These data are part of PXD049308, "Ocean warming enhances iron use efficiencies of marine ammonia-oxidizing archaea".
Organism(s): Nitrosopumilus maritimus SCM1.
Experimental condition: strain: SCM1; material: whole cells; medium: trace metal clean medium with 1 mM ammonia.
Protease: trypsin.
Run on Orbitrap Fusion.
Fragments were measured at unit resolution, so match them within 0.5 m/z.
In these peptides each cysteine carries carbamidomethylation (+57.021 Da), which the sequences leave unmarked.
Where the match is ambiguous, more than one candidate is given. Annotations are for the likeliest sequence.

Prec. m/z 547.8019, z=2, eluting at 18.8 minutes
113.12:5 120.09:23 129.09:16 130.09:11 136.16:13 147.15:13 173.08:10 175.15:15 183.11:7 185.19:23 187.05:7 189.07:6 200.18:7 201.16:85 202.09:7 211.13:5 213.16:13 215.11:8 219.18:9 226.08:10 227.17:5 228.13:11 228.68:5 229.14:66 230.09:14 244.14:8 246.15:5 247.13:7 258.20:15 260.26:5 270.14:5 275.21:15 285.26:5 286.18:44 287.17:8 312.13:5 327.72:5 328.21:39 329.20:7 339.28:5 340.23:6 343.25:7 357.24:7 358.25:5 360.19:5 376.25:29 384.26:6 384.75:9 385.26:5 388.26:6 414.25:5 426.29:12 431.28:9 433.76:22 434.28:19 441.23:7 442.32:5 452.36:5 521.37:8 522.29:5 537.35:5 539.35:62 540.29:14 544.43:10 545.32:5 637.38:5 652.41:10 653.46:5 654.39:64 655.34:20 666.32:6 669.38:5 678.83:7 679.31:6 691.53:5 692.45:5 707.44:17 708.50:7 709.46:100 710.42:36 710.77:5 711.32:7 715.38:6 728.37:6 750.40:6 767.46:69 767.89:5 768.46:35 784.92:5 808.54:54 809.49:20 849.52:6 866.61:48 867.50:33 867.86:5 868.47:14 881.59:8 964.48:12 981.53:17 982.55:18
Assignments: y1 (175.15); a2 (201.16); b2-H2O (211.13); b2 (229.14); y2 (312.13); y5++ (327.72); b3 (328.21); y6++ (384.26); y3 (426.29); y7++ (433.76); b4 (441.23); y4-H2O (521.37); y4 (539.35); y4 iso1 (540.29); y5-NH3 (637.38); y5 (654.39); y5 iso1 (655.34); b6 (669.38); y6-NH3 (750.40); y6 (767.46); y7-NH3 (849.52); y7 (866.61); y7 iso1 (867.50)
Top hit: DIVIDINHR
Posterior probability: 0.99
Molecular formula: C47H79N15O15 | Theoretical neutral mass: 1093.5880 Da | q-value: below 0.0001 | Protein's organism: Nitrosopumilus maritimus | Observed mass: 1093.589 Da | Residues whose order the peaks leave open: D1-I2